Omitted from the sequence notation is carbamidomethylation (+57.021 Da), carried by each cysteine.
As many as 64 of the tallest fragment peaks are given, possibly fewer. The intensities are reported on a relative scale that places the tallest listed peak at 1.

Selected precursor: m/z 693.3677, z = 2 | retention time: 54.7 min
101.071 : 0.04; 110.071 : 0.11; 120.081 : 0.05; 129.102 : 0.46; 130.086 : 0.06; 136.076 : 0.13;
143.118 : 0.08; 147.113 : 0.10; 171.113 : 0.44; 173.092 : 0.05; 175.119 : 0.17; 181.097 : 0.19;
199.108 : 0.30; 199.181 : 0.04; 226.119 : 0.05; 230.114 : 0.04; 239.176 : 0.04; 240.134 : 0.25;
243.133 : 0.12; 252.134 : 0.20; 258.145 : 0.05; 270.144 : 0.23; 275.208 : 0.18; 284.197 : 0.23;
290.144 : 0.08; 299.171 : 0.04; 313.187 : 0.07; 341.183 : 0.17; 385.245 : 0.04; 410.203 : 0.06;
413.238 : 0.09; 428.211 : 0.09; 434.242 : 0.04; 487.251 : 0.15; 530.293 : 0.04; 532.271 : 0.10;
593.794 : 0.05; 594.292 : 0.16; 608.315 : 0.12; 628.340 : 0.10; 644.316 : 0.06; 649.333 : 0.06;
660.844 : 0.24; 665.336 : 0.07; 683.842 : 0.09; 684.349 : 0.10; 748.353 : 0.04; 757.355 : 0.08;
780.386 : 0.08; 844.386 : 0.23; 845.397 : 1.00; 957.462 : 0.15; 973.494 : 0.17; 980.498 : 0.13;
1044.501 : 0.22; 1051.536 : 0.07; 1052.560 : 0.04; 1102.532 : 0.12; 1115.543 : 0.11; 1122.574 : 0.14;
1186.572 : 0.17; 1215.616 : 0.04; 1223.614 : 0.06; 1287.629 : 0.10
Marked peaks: 175.12 y1, 290.14 y2, 532.27 y4, 748.35 y6, 845.40 y7, 973.49 y8, 487.25 y8²⁺, 1102.53 y9, 1215.62 y10, 608.32 y10²⁺, 171.11 b2, 284.20 b3, 413.24 b4, 143.12 a2, 385.25 a4
Putative peptide: GLLEKPTDLEDR (confidence 99%)
Modifications: none
Share of listed intensity explained: 33%
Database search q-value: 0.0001
From protein: Fungal lipase-type domain-containing protein (AXG93_2507s1080, A0A176W815)
Taxon: Marchantia polymorpha
Residues the ladder does not order: G1-L2, T7-D8, L9-E10

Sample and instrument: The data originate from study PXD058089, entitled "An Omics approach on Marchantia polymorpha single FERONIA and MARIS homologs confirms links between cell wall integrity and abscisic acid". The biological source of the sample is Marchantia polymorpha. enzyme=trypsin. Fragmentation was carried out by HCD, with Q Exactive Plus as the instrument.